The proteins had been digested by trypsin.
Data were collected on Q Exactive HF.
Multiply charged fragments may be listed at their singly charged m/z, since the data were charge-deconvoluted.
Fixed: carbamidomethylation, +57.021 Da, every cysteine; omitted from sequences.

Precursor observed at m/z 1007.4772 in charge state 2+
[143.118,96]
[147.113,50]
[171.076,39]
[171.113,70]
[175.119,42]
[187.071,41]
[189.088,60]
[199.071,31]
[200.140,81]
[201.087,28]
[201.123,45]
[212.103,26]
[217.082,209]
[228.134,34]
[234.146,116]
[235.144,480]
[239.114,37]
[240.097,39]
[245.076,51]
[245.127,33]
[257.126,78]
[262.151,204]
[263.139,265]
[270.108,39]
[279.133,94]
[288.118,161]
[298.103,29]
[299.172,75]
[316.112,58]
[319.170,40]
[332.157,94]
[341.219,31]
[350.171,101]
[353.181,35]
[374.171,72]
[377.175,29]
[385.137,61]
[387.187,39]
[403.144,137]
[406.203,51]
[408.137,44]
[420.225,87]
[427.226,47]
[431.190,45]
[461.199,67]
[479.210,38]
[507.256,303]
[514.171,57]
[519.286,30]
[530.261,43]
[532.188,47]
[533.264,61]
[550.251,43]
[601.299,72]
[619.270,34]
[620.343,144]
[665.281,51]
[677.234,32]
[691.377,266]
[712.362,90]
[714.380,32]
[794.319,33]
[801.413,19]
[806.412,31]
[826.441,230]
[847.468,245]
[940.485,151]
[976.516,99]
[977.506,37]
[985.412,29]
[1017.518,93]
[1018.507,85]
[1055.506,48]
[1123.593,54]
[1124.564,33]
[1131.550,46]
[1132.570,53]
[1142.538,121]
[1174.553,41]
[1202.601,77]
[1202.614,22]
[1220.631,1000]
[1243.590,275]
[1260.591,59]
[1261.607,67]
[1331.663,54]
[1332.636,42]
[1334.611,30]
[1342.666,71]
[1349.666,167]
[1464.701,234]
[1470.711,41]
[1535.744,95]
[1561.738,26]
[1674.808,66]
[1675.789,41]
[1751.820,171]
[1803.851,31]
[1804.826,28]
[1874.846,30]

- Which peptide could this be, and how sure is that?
  YVSEADEPFEGVALSWSK (almost certain, 99%)

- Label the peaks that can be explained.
  147.11 y(1)+
234.15 y(2)+
420.23 y(3)+
507.26 y(4)+
620.34 y(5)+
691.38 y(6)+
847.47 y(8)+
976.52 y(9)+
1123.59 y(10)+
1220.63 y(11)+
1349.67 y(12)+
1464.70 y(13)+
1535.74 y(14)+
1751.82 y(16)+
263.14 b(2)+
350.17 b(3)+
479.21 b(4)+
550.25 b(5)+
665.28 b(6)+
794.32 b(7)+
1202.61 y(11)-H2O+
1331.66 y(12)-H2O+
1332.64 y(12)-NH3+
245.13 b(2)-H2O+
332.16 b(3)-H2O+
461.20 b(4)-H2O+
235.14 a(2)+
143.12 int(VA-CO)
171.11 int(VA)
187.07 int(AD)
189.09 int(SE-CO)
199.07 int(SE-H2O)
201.09 int(EA)
201.12 int(LS)
217.08 int(SE)
228.13 int(GVA)
245.08 int(DE)
270.11 int(SEA-H2O)
288.12 int(SEA)
298.10 int(EAD-H2O)
316.11 int(EAD)
341.22 int(GVAL)
374.17 int(EPF)
387.19 int(VSEA)
403.14 int(SEAD)
431.19 int(PFEG)
530.26 int(PFEGV)
601.30 int(PFEGVA)

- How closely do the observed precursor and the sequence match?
  The calculated m/z comes out at 1007.4756, for an error of +1.5 ppm.

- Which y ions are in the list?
  y1, y2, y3, y4, y5, y6, y8, y9, y10, y11, y12, y13, y14 and y16.

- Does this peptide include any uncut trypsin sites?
  Zero missed sites.